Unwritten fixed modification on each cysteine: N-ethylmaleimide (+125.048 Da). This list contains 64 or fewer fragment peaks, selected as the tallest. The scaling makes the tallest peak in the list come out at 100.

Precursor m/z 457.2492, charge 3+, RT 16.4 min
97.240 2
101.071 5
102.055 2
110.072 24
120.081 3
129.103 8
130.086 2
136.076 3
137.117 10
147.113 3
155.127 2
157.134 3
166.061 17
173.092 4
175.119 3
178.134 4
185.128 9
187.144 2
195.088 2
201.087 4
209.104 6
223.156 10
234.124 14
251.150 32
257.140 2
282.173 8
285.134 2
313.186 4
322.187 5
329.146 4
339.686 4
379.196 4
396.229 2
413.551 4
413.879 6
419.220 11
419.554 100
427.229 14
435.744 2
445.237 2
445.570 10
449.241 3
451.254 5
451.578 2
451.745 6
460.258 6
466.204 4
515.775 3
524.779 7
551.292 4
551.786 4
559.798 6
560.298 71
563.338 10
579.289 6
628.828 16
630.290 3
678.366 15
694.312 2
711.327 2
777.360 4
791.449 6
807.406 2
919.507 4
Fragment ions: y(1) = 185.128, y(2) = 313.186, y(3) = 427.229, y(4) = 563.338, y(4)(2+) = 282.173, y(5) = 678.366, y(5)(2+) = 339.686, y(6) = 791.449, y(6)(2+) = 396.229, y(7) = 919.507, y(7)(2+) = 460.258, y(8)(2+) = 524.779, y(9)(2+) = 560.298, y(10)(2+) = 628.828, y(10)(3+) = 419.554, b(2) = 251.150, b(3) = 322.187, b(5) = 579.289, b(7) = 807.406, y(7)-18(2+) = 451.254, y(7)-17(2+) = 451.745, y(8)-18(2+) = 515.775, y(9)-18(2+) = 551.292, y(9)-17(2+) = 551.786, a(2) = 223.156, parent-17(3+) = 451.578, internal-AE-28 = 173.092, internal-AE = 201.087, internal-HA = 209.104, internal-AEQ = 329.146, internal-HAEQ = 466.204, imm Q = 101.071, imm E = 102.055, imm H = 110.072
Match: LHAEQLDK[Label:13C(6)15N(2)]NQR[Label:13C(6)15N(4)]
Match confidence: 0.99
Modified residues: a heavy SILAC label on K8 and a heavy SILAC label on R11; Molecular formula: C44[13C]12H94N14[15N]6O19; Calculated monoisotopic mass: 1368.7229 Da; Precursor mass error: +2.1 ppm; Matched intensity: 74%; Bonds covered: 10 of 10; Order not fixed by the main ion series: none

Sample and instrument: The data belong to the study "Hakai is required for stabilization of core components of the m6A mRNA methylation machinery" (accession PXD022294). Sample organism: Drosophila melanogaster. Conditions of this sample: strain: S2R+; material: cells; silac mix: Hakai knockdown (heavy) vs lacZ control knockdown (light), forward. The peptides come from proteins digested with trypsin. Fragmentation was carried out by HCD, with Q Exactive Plus as the instrument.